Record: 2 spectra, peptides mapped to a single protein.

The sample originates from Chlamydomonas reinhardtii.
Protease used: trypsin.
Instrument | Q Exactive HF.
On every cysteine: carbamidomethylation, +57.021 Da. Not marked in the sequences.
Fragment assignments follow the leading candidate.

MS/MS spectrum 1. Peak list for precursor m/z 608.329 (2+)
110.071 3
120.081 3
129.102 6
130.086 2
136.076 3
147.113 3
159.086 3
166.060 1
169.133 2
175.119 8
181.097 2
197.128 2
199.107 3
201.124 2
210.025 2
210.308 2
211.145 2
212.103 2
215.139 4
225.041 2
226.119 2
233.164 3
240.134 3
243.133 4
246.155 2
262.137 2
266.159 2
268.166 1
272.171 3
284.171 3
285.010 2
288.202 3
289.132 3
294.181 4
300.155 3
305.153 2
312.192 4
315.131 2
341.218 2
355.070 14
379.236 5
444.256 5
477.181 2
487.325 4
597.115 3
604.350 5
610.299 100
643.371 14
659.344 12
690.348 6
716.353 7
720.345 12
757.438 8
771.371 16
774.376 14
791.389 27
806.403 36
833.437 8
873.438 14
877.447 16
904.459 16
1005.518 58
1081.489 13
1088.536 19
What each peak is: y1 = 147.11, y2 = 284.17, y6 = 720.35, y7 = 791.39, y8 = 904.46, y9 = 1005.52, b2 = 211.15, b3 = 312.19, y1-H2O = 129.10, y1-NH3 = 130.09, y2-H2O = 266.16, b3-H2O = 294.18, imm H = 110.07, imm Y = 136.08
Peptide: IPTIAAMAYHK - 0.99

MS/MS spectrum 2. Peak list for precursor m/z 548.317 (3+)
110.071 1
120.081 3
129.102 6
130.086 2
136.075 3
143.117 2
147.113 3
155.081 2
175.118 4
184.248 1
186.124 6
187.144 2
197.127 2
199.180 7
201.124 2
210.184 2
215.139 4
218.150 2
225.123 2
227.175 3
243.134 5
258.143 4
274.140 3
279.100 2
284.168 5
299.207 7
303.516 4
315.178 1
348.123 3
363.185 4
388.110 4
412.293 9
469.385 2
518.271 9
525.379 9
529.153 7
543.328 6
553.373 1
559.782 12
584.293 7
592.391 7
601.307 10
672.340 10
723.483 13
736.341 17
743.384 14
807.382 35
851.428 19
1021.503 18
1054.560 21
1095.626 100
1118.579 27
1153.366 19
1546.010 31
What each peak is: y1 = 147.11, y2 = 284.17, y4 = 518.27, y6 = 736.34, y7 = 807.38, y9 = 1021.50, y10 = 1118.58, y10++ = 559.78, b2 = 227.18, b4 = 412.29, b5 = 525.38, b7 = 723.48, y1-H2O = 129.10, y1-NH3 = 130.09, y5-CH4SO = 601.31, y7-CH4SO = 743.38, y10-CH4SO = 1054.56, a2 = 199.18, int LGK = 299.21, imm H = 110.07, imm Y = 136.08
Peptide: LLGKIPTIAAM[Oxidation]AYHK - 0.99

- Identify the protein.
  Citrate synthase (CHLRE_03g149100v5, A0A2K3DVJ7).

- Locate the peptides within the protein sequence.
  LLGKIPTIAAMAYHK (207-221), IPTIAAMAYHK (211-221).

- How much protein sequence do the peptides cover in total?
  Of 495 residues, they cover 15 (3%).